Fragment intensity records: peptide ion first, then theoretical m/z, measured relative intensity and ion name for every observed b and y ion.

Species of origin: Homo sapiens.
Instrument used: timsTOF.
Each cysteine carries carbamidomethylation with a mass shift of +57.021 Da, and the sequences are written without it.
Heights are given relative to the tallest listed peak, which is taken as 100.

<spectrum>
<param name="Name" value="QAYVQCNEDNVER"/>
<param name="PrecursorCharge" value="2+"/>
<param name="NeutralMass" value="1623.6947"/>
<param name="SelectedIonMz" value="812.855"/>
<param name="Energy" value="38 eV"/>
<mz_values>363.166 462.235 590.293 632.300 761.342 875.385 1035.416 1262.543</mz_values>
<intensity_values>10 59 100 45 39 54 27 58</intensity_values>
<label>"b3" "b4" "b5" "y5" "y6" "y7" "y8" "y10"</label>
</spectrum>

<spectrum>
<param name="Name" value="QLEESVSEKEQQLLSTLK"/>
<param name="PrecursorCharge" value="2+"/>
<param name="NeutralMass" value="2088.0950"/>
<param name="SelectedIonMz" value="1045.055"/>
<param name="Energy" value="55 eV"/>
<mz_values>361.245 371.193 448.277 500.235 561.361 674.445 773.368 930.562</mz_values>
<intensity_values>11 92 78 33 100 64 66 72</intensity_values>
<label>"y3" "b3" "y4" "b4" "y5" "y6" "b7" "y8"</label>
</spectrum>

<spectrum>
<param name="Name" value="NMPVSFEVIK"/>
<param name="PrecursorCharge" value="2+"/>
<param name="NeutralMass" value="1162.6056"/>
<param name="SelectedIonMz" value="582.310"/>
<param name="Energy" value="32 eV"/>
<mz_values>359.265 488.308 635.376 722.408 821.477 918.529</mz_values>
<intensity_values>97 23 67 100 45 94</intensity_values>
<label>"y3" "y4" "y5" "y6" "y7" "y8"</label>
</spectrum>

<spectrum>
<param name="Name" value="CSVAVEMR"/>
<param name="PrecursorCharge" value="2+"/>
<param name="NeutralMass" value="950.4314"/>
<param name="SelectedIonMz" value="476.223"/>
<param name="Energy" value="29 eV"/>
<mz_values>248.070 347.138 418.175 435.202 517.244 534.270 605.308 704.376 791.408</mz_values>
<intensity_values>93 51 84 48 68 53 100 73 55</intensity_values>
<label>"b2" "b3" "b4" "y3" "b5" "y4" "y5" "y6" "y7"</label>
</spectrum>

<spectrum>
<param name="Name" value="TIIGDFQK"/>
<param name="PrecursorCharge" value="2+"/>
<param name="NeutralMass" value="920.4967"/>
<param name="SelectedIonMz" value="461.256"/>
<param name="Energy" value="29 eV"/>
<mz_values>215.139 275.171 422.240 537.267 594.288 707.372 775.398</mz_values>
<intensity_values>21 33 28 17 23 100 30</intensity_values>
<label>"b2" "y2" "y3" "y4" "y5" "y6" "b7"</label>
</spectrum>

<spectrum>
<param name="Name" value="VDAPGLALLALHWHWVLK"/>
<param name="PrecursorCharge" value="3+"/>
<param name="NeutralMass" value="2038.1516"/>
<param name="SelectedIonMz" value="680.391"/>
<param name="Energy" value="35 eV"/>
<mz_values>215.103 359.265 545.345 559.817 586.345 682.404 743.938 747.914 828.990 868.483 877.517 913.035 970.549 1005.542 1118.626 1302.747</mz_values>
<intensity_values>50 57 23 31 100 47 66 56 29 42 39 19 29 41 35 15</intensity_values>
<label>"b2" "y3" "y4" "y8 2+" "b12 2+" "y5" "y12 2+" "b14 2+" "y14 2+" "y6" "y15 2+" "y16 2+" "y17 2+" "y7" "y8" "y10"</label>
</spectrum>

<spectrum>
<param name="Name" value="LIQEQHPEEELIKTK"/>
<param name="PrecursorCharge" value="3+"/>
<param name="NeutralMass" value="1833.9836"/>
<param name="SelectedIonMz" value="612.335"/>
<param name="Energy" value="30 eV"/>
<mz_values>355.234 488.248 612.335 673.833 749.394 794.422 844.946 860.509</mz_values>
<intensity_values>30 65 89 100 20 44 42 23</intensity_values>
<label>"b3" "b8 2+" "b5" "b11 2+" "b6" "b13 2+" "b14 2+" "y7"</label>
</spectrum>

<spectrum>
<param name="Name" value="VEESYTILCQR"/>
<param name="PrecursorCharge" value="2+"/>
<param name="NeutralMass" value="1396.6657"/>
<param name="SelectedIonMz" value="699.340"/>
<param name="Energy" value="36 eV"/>
<mz_values>229.118 358.161 445.193 463.208 608.256 689.376 790.424 935.472 953.487 1040.519 1169.562</mz_values>
<intensity_values>57 100 82 34 54 58 61 20 43 66 16</intensity_values>
<label>"b2" "b3" "b4" "y3" "b5" "y5" "y6" "b8" "y7" "y8" "y9"</label>
</spectrum>

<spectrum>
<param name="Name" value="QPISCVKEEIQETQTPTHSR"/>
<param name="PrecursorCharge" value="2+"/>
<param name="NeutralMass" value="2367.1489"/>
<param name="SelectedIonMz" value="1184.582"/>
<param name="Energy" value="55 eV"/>
<mz_values>597.310 698.358 927.464 1056.507 1184.565 1184.598 1426.692 1555.735</mz_values>
<intensity_values>81 38 82 30 66 58 100 70</intensity_values>
<label>"y5" "y6" "y8" "y9" "y10" "b10" "y12" "y13"</label>
</spectrum>

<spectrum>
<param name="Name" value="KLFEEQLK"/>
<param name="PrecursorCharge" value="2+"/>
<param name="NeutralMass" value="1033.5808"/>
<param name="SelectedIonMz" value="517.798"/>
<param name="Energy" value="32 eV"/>
<mz_values>388.255 389.255 517.298 518.297 646.341 647.340 775.398 793.409 906.493</mz_values>
<intensity_values>45 42 34 53 61 35 25 33 100</intensity_values>
<label>"y3" "b3" "y4" "b4" "y5" "b5" "b6" "y6" "y7"</label>
</spectrum>

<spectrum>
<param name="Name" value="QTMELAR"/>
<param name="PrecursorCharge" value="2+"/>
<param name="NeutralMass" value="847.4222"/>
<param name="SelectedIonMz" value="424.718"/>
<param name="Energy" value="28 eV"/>
<mz_values>246.156 359.240 488.283 490.197 619.323 720.371</mz_values>
<intensity_values>66 100 99 71 78 83</intensity_values>
<label>"y2" "y3" "y4" "b4" "y5" "y6"</label>
</spectrum>

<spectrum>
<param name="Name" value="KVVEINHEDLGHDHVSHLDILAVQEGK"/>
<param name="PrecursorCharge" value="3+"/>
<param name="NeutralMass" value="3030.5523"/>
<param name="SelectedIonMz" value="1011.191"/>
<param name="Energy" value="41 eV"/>
<mz_values>560.304 631.341 857.509 861.932 1030.519 1064.537 1106.553</mz_values>
<intensity_values>81 41 85 98 87 63 100</intensity_values>
<label>"y5" "y6" "y8" "b15 2+" "b18 2+" "b9" "y20 2+"</label>
</spectrum>

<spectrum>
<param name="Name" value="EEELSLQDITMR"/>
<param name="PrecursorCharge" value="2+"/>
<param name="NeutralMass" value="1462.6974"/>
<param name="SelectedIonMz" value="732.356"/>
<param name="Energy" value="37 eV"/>
<mz_values>259.092 388.135 407.207 501.219 520.291 635.318 763.377 876.461 963.493 1076.577 1205.620</mz_values>
<intensity_values>17 90 53 37 21 93 72 56 89 100 40</intensity_values>
<label>"b2" "b3" "y3" "b4" "y4" "y5" "y6" "y7" "y8" "y9" "y10"</label>
</spectrum>